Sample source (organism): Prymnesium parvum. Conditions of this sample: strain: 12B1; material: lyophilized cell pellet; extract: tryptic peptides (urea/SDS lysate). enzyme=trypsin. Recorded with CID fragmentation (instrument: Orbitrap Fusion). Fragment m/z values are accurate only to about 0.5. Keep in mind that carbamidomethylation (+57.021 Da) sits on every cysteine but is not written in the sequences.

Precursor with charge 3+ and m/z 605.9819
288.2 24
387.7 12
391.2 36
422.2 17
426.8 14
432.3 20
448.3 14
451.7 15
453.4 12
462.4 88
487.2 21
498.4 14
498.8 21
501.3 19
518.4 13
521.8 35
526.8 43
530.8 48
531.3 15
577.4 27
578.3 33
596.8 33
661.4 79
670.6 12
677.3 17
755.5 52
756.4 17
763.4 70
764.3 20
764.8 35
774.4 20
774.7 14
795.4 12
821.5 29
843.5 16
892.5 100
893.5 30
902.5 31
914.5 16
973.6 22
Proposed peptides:
1. SESKPNTVAGAICNVIR - 99%
Mods: only the fixed ones
Mass error: -3.9 ppm
Explained intensity: 37%
Backbone bonds with an ion: 8 of 16
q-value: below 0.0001
From protein: DNA/RNA-binding protein Alba-like domain-containing protein (AB1Y20_000557, A0AB34KAF1)
Residues: 85-101
Observed mass: 1814.924 Da
Residues the ladder does not order: S1-K4, P5-V8, G10-A11, N14-V15
Fragment ions: 288.2: y2+, 501.3: y4+, 661.4: y5+, 774.4: y6+, 902.5: y8+, 451.7: y8++, 973.6: y9+, 487.2: y9++, 432.3: b4+, 843.5: b8+, 422.2: b8++, 914.5: b9+, 521.8: b11++, 578.3: b12++, 764.8: b15++, 821.5: b16++